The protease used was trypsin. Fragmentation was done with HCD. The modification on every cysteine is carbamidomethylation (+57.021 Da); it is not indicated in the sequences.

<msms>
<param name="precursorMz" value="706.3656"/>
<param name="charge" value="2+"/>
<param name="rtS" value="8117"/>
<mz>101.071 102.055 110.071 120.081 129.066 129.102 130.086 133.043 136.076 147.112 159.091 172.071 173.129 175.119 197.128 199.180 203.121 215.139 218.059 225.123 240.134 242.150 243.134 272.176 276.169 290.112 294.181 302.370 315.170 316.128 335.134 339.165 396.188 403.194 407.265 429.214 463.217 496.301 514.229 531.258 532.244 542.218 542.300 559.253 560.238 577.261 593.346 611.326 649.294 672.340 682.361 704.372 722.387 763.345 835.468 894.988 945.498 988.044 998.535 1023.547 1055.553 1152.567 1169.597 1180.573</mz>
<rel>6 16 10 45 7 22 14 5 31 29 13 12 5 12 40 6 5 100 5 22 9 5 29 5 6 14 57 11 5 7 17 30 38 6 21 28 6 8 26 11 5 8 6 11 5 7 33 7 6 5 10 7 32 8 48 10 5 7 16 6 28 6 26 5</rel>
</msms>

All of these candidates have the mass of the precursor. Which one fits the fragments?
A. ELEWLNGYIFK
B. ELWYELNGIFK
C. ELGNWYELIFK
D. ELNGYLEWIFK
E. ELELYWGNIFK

The peptide is ELNGYLEWIFK (D). b and y ion matches: 5 for A, 6 for B, 7 for C, 11 for D and 5 for E.

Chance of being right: 99%
Annotation: 102.055 (a1); 120.081 (imm F); 129.102 (y1-H2O); 130.086 (y1-NH3); 136.076 (imm Y); 147.112 (y1); 159.091 (imm W); 172.071 (internal-NG); 215.139 (a2); 225.123 (b2-H2O); 243.134 (b2); 276.169 (y2-H2O); 294.181 (y2); 316.128 (internal-EW); 335.134 (internal-NGY); 339.165 (b3-H2O); 396.188 (b4-H2O); 407.265 (y3); 429.214 (internal-LEW); 463.217 (internal-GYLE); 542.300 (internal-LEWI); 559.253 (b5-H2O); 560.238 (b5-NH3); 577.261 (b5); 593.346 (y4); 672.340 (b6-H2O); 704.372 (y5-H2O); 722.387 (y5); 835.468 (y6); 998.535 (y7); 1055.553 (y8); 1152.567 (y9-NH3); 1169.597 (y9)